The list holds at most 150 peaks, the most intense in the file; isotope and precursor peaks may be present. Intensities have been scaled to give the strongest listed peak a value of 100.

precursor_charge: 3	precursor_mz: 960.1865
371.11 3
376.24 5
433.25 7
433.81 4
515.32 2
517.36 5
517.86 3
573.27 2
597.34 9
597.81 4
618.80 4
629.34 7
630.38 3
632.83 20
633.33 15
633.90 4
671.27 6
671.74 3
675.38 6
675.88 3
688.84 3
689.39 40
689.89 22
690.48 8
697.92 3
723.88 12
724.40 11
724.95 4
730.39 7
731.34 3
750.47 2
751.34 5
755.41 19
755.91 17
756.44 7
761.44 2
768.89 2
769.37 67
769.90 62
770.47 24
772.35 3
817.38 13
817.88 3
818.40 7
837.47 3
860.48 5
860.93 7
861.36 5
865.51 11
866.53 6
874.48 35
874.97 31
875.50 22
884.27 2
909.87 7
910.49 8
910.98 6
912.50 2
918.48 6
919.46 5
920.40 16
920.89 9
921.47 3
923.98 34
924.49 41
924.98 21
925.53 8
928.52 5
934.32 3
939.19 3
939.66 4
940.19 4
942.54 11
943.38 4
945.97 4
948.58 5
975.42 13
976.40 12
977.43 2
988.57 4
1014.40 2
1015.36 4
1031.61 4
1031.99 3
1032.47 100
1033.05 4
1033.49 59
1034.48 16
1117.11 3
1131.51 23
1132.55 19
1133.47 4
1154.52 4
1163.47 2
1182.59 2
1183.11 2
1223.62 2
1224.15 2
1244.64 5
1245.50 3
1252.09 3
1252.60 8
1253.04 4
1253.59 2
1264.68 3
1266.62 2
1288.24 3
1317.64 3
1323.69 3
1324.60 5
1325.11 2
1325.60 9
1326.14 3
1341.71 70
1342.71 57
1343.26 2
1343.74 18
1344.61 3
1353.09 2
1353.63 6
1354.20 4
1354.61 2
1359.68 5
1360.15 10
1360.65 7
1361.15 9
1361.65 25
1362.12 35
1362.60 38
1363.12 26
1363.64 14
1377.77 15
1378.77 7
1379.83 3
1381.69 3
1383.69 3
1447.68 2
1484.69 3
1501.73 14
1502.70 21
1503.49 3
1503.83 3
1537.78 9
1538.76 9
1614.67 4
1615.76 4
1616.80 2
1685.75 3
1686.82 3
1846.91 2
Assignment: (tmtpro)-AGK(tmtpro)PAC(cam)ALC(cam)PLVGGTSTGGPATAR, probability 99%
Precursor error: -2.5 ppm
Explained intensity: 41%
Protein match: E3 ubiquitin-protein ligase TRIM56 (TRIM56, Q9BRZ2)
Location: 96-119
Neutral mass: 2877.538 Da
Identified fragments:
376.24  b(1)
515.32  y(5)
597.34  b(6)++
629.34  y(7)
630.38  y(7) isotope
632.83  b(7)++
689.39  b(8)++
730.39  y(8)
731.34  y(8) isotope
751.34  y(16)++
769.37  b(9)++
817.38  y(9)
865.51  b(3)
866.53  b(3) isotope
874.48  b(11)++
918.48  y(10)
924.49  b(12)++
975.42  y(11)
1032.47  y(12)
1131.51  y(13)
1132.55  y(13) isotope
1223.62  y(22)++
1244.64  y(14)
1245.50  y(14) isotope
1252.60  y(23)++
1264.68  b(7)
1341.71  y(15)
1342.71  y(15) isotope
1377.77  b(8)
1378.77  b(8) isotope
1501.73  y(16)
1537.78  b(9)
1538.76  b(9) isotope
1614.67  y(17)
1615.76  y(17) isotope
1685.75  y(18)
1686.82  y(18) isotope
1846.91  b(12)

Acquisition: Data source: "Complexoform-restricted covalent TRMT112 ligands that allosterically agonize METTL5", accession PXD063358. The sample is from Homo sapiens. Chemical proteomic (activity-based protein profiling) study of bicyclopyrrolidine acrylamide stereoprobes to find proteins they engage stereoselectively in human cancer cells, leading to a TRMT112 ligand that acts only in the METTL5 complex. These runs are fractions of one TMT multiplex from protein-directed ABPP in Ramos cells pretreated with non-alkyne competitors or DMSO and then with stereomatched alkyne probes. Experimental condition: strain: Ramos; material: cells; extract: streptavidin enrichment of probe-labelled proteins (protein-directed ABPP); method: TMT multiplex, MS3, Orbitrap; multiplexed conditions: DMSO or competitors FWG-1A, FWG-1B, FWG-2A, FWG-2B (50 µM, 3 h) followed by alkyne probes FWG-3A, FWG-3B, FWG-4A, FWG-4B (10 µM, 1 h); fraction: 10. The proteins were cleaved with trypsin. Method used for fragmentation: CID. The fragment scans are low resolution (about ±0.5 m/z).